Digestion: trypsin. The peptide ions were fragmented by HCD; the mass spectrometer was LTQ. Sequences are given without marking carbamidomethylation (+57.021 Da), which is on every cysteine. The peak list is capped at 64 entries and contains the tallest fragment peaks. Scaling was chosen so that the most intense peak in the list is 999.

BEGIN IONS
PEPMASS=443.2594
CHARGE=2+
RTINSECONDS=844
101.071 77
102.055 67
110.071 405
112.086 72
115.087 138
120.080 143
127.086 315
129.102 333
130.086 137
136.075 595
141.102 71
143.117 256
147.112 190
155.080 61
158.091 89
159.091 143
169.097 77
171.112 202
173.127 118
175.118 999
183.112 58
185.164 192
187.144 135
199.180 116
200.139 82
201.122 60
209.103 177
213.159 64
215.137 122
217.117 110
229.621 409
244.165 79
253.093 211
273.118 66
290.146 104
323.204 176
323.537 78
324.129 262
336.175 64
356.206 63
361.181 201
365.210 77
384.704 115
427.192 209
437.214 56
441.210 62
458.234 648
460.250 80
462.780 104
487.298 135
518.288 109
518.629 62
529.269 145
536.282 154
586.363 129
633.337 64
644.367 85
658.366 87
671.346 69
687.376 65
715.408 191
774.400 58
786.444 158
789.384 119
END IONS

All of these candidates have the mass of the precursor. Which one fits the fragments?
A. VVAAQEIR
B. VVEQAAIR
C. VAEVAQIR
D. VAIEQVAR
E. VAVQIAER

C, i.e. VAEVAQIR.

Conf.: 0.99
Fragment assignments: y1 +R (175.12), y4 +AQI (487.30), y5 +V (586.36), y6 +E (715.41), y7 +A (786.44), b2 +VA (171.11), y1-NH3 (158.09), a2 (143.12), Imm-Q (101.07), Imm-E (102.06), Imm-R-NH3 (112.09)
Probably mixed in: VIAHDPYAPADR/3 at m/z 442.23, with b2 (213.16), y2 (290.15), y3 (361.18), y4 (458.23), y5 (529.27), b5 (536.28), b6 (633.34), y7 (789.38)